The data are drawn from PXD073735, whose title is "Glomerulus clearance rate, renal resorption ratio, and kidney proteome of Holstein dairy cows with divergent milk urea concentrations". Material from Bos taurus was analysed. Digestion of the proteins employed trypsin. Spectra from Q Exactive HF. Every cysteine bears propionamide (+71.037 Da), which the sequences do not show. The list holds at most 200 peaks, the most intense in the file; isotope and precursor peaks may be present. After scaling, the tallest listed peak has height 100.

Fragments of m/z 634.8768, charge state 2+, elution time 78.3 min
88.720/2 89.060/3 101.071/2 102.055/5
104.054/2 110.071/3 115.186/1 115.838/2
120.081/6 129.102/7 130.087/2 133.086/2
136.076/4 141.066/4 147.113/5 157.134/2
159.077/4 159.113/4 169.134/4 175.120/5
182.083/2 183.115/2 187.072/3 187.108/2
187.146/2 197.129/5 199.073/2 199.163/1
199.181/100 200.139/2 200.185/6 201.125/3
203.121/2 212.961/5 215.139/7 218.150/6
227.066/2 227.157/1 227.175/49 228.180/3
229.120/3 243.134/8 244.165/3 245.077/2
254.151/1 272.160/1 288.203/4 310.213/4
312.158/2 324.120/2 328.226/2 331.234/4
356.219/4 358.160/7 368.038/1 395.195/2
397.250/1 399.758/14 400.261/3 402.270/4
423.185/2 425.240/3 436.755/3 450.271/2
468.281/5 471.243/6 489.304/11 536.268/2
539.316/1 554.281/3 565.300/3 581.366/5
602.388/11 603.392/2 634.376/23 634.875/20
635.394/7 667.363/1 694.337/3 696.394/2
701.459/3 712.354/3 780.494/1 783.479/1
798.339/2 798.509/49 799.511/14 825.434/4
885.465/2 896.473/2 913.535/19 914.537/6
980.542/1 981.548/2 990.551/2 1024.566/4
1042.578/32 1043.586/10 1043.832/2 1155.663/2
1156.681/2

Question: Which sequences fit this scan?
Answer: LLEDPVLSAIAK
Match probability: 99%
Lower-ranked matches: nothing close

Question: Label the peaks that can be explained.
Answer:
* 199.181 = a2
* 227.175 = b2
* 798.509 = y8
* 1042.578 = y10
* 634.875 = precursor 2+
* 913.535 = y9
* 399.758 = y8 2+
* 799.511 = y8 iso1
* 489.304 = y5
* 602.388 = y6
* 1043.586 = y10 iso1
* 243.134 = int(LE)
* 215.139 = int(LE-CO)
* 129.102 = y1-H2O
* 358.160 = int(LED)
* 914.537 = y9 iso1
* 471.243 = b4
* 200.185 = a2 iso1
* 218.150 = y2
* 468.281 = int(PVLSA)
* 581.366 = int(PVLSAI)
* 147.113 = y1
* 197.129 = int(PV)
* 102.055 = imm E
* 1024.566 = y10-H2O
* 159.077 = int(SA)
* 356.219 = b3
* 402.270 = y4
* 169.134 = int(PV-CO)
* 141.066 = int(SA-H2O)
* 310.213 = int(PVL)
* 331.234 = y3
* 400.261 = y8 2+ iso1
* 425.240 = int(DPVL)
* 701.459 = y7
* 228.180 = b2 iso1
* 201.125 = y2-NH3
* 245.077 = int(ED)
* 312.158 = int(DPV)
* 200.139 = y2-H2O
* 130.087 = y1-NH3
* 1155.663 = y11
* 227.066 = int(ED-H2O)
* 603.392 = y6 iso1
* 328.226 = a3
* 667.363 = b6
* 780.494 = y8-H2O
* 272.160 = int(LSA)
* 254.151 = int(LSA-H2O)